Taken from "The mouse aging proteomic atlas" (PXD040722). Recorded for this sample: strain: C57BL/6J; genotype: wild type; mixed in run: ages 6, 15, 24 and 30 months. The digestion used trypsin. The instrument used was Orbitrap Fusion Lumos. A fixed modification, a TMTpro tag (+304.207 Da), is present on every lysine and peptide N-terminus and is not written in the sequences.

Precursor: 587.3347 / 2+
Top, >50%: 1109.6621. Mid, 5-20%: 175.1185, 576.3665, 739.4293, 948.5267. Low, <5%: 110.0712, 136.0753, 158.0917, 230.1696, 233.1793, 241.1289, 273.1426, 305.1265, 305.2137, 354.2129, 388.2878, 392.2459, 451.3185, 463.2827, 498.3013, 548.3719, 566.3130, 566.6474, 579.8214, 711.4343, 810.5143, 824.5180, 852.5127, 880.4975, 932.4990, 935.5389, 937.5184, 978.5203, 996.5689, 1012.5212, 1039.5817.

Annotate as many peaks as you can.
136.0753 (Y immonium) | 158.0917 (y1-NH3) | 175.1185 (y1) | 305.1265 (y2-NH3) | 305.2137 (whole tag) | 392.2459 (b1) | 463.2827 (b2) | 548.3719 (a3) | 576.3665 (b3) | 711.4343 (a4) | 739.4293 (b4) | 824.5180 (a5) | 852.5127 (b5)

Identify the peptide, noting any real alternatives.
1. SAIYLM(ox)R 99%

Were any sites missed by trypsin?
No.

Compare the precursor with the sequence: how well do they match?
A theoretical m/z of 587.3347 puts the error at 0.0 ppm.

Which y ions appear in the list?
y1.